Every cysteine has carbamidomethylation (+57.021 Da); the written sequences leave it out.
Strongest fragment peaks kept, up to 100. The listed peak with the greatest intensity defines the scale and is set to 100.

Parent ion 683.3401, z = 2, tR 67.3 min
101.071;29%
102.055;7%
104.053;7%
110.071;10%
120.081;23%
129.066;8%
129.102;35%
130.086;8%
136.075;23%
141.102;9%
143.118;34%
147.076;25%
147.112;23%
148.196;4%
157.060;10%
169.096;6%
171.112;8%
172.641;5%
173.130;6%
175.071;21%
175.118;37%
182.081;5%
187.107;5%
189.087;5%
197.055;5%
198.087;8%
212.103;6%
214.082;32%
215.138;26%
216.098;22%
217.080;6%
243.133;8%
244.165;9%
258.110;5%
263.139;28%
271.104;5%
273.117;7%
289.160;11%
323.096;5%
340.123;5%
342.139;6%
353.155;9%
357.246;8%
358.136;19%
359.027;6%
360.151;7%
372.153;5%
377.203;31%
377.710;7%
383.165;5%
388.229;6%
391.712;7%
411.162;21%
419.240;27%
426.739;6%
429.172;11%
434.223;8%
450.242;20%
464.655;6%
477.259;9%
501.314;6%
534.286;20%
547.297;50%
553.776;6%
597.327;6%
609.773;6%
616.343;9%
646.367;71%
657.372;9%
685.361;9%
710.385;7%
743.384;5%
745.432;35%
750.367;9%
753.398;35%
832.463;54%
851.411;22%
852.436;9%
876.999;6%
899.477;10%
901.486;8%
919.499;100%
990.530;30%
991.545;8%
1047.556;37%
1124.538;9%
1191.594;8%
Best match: SSGSGASSVVQRPF (prob. 0.99)
Monoisotopic mass: 1364.6684 Da
Precursor mass error: -2.0 ppm
Intensity explained: 50%
Backbone bonds with an ion: 10 of 13
Source protein: RNA polymerase II elongation factor ELL (Ell, O08856)
Organism: Mus musculus
Neutral mass: 1364.666 Da
Residues whose order the peaks leave open: G3-S4, P13-F14
Fragment annotation: 263.139 -> y2 | 419.240 -> y3 | 547.297 -> y4 | 646.367 -> y5 | 745.432 -> y6 | 832.463 -> y7 | 919.499 -> y8 | 990.530 -> y9 | 1047.556 -> y10 | 1191.594 -> y12 | 175.071 -> b2 | 901.486 -> y8-H2O | 157.060 -> b2-H2O | 214.082 -> b3-H2O | 358.136 -> b5-H2O | 429.172 -> b6-H2O | 147.076 -> a2 | 129.066 -> GA internal | 169.096 -> SV-H2O internal | 187.107 -> SV internal | 198.087 -> SGA-H2O internal | 216.098 -> SGA internal | 273.117 -> GSGA internal | 101.071 -> imm Q | 120.081 -> imm F

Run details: The material is from Mus musculus. Recorded for this sample: strain: Pkd1 flox/flox; Pax8rtTA; TetOCre; material: primary kidney cell culture; extract: anti-Anks3 immunoprecipitate, 75 kDa gel band. The digestion used trypsin. For these measurements the instrument was Q Exactive Plus.